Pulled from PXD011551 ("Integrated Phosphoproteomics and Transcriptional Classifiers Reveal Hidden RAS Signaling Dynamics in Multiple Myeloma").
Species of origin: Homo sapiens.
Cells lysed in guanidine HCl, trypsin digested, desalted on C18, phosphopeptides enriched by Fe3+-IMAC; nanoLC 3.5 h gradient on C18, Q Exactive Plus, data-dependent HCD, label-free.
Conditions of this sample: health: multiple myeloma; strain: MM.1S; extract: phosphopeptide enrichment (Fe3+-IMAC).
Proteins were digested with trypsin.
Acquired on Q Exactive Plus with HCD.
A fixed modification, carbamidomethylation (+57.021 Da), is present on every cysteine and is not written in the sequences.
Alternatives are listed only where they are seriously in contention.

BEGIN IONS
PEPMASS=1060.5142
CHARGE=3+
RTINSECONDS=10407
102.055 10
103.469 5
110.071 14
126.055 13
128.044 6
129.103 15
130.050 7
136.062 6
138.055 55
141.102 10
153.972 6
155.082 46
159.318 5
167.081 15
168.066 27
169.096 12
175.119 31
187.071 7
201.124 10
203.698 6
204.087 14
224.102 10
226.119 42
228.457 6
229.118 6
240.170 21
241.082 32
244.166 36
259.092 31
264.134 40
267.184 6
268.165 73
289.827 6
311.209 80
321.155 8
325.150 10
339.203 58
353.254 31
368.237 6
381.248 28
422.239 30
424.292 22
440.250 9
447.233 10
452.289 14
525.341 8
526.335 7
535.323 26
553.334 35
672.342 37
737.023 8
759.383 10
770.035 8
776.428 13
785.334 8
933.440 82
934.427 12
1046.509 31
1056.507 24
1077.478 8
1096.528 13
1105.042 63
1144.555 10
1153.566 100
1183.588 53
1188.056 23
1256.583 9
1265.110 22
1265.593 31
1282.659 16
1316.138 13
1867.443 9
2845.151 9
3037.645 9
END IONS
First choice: APGLITPGS[Phospho]PPPAQQNQYVHISSSPQNTGR - 98%
Chemical formula: C134H212N41O47P | Monoisotopic mass: 3178.5197 Da | Error: +0.3 ppm | Explained intensity: 65% | Bonds covered: 17 of 29 | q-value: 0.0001 | From protein: Ataxin-1 (ATXN1, P54253) | Protein positions: 230-259 | Residues the ladder does not order: A1-P2, G8-S9, P12-Y18, P25-Q26, N27-G29
Assignments:
- 110.07: imm(H)
- 141.10: a2
- 155.08: internal PG
- 169.10: b2
- 175.12: y1
- 201.12: internal IS
- 226.12: b3
- 268.17: internal PGL
- 311.21: a4
- 339.20: b4
- 381.25: internal PGLI
- 424.29: a5
- 447.23: y4
- 452.29: b5
- 525.34: a6
- 535.32: b6-H2O
- 553.33: b6
- 672.34: y6
- 759.38: y7
- 776.43: b9-H3PO4
- 933.44: y9
- 1046.51: y10
- 1056.51: y19²⁺
- 1096.53: y20-NH3²⁺
- 1105.04: y20²⁺
- 1144.56: y21-H2O²⁺
- 1153.57: y21²⁺
- 1183.59: y11
- 1188.06: y22-H3PO4²⁺
- 1256.58: y23-H2O²⁺
- 1265.11: y24-H3PO4²⁺
- 1265.59: y23²⁺
- 1282.66: y12